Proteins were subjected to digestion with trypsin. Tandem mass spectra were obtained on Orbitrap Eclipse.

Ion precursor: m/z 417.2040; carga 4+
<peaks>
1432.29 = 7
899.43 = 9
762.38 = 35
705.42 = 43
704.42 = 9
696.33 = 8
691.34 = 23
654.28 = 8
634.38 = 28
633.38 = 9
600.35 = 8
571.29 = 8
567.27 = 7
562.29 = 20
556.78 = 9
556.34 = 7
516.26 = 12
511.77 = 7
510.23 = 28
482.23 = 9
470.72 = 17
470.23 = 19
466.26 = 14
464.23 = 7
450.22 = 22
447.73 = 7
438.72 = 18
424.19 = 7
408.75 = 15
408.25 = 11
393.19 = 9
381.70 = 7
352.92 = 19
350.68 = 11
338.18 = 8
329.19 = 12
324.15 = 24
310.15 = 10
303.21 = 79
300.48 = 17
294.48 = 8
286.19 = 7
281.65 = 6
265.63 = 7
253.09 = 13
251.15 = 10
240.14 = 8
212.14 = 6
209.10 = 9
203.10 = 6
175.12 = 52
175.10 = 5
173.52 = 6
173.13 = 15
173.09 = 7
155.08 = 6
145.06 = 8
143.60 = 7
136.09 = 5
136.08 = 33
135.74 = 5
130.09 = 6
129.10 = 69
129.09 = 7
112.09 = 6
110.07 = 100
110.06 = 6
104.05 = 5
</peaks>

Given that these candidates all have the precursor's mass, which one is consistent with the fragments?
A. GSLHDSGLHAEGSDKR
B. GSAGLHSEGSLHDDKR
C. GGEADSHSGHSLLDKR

The answer is A.

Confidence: 0.99
Annotation:
110.07 → imm. H
112.09 → imm. R-NH3
143.60 → y2-NH3^2+
145.06 → b2
175.12 → y1
209.10 → HA internal
240.14 → b3-H2O
251.15 → LH internal
253.09 → HD internal
281.65 → y5^2+
286.19 → y2-NH3
300.48 → y8^3+
303.21 → y2
338.18 → y9^3+
352.92 → y13^4+
381.70 → y7^2+
450.22 → y8^2+
470.23 → y13^3+
510.23 → b5
562.29 → y5
654.28 → b7
691.34 → y6
762.38 → y7
899.43 → y8